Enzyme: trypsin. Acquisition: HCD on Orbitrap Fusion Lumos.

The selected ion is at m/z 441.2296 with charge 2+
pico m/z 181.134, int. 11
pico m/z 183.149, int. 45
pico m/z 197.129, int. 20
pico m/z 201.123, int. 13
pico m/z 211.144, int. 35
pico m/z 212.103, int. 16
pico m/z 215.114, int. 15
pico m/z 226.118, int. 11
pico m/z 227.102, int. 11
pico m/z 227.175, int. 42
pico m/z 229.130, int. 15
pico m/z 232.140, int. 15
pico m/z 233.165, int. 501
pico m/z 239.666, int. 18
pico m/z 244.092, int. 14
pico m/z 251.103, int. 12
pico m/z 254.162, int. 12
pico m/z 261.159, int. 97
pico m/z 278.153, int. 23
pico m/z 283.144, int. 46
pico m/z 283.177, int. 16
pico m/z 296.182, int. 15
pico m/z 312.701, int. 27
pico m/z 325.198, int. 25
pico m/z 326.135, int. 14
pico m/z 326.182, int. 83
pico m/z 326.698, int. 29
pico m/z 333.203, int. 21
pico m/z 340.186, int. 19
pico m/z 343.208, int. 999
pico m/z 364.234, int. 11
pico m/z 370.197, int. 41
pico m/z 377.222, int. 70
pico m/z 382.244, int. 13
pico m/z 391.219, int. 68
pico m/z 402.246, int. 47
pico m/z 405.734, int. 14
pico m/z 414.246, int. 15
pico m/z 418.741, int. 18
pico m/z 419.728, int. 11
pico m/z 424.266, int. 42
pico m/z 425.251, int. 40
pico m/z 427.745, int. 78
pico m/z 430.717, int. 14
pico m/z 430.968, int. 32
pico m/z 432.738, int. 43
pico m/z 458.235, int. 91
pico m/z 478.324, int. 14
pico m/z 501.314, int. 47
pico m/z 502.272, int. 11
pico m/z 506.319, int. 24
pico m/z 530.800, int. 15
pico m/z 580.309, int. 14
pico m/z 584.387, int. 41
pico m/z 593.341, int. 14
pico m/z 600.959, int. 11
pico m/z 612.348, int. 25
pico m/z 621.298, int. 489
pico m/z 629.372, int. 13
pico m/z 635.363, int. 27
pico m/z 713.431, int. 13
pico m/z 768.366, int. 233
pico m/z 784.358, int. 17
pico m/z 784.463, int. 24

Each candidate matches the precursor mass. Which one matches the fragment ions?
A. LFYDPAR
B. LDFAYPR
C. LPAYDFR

Answer: A

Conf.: confident
Peaks accounted for:
y3	343.208
a2	233.165
y5	621.298
y6	768.366
b2	261.159
y4	458.235
y3-NH3	326.182
y3-H2O	325.198
y2-NH3	229.130